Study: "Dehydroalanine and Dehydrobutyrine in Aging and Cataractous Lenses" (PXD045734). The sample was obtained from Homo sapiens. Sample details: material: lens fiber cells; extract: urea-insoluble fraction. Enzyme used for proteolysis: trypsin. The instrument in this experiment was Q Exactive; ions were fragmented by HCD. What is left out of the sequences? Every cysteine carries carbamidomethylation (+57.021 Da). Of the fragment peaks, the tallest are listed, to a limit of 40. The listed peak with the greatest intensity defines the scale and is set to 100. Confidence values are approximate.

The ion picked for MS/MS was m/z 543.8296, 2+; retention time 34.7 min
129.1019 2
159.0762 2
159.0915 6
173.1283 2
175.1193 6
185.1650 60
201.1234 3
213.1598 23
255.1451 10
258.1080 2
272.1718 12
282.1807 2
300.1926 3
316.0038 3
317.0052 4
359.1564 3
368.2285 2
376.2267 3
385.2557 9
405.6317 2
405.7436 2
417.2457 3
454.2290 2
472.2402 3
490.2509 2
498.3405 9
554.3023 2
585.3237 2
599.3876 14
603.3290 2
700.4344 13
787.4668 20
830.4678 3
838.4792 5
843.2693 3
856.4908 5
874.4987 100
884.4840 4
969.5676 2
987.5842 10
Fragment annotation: 173.1283 [int LS-CO] | 175.1193 [y1] | 185.1650 [a2] | 201.1234 [int LS] | 213.1598 [b2] | 255.1451 [y2-NH3] | 272.1718 [y2] | 282.1807 [b3-H2O] | 300.1926 [b3] | 368.2285 [y3-NH3] | 385.2557 [y3] | 498.3405 [y4] | 599.3876 [y5] | 700.4344 [y6] | 787.4668 [y7] | 856.4908 [y8-H2O] | 874.4987 [y8] | 969.5676 [y9-H2O] | 987.5842 [y9]
Candidate: VLSSTTLLPR (confidence 0.99)
Modifications: none; Elemental formula: C48H87N13O15; Monoisotopic mass: 1085.6445 Da; Matched intensity: 84%; Cleavages seen: 9 of 9; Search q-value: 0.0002; From protein: Paralemmin-1 (PALM, O75781); Neutral mass: 1085.645 Da; Residues the ladder does not order: none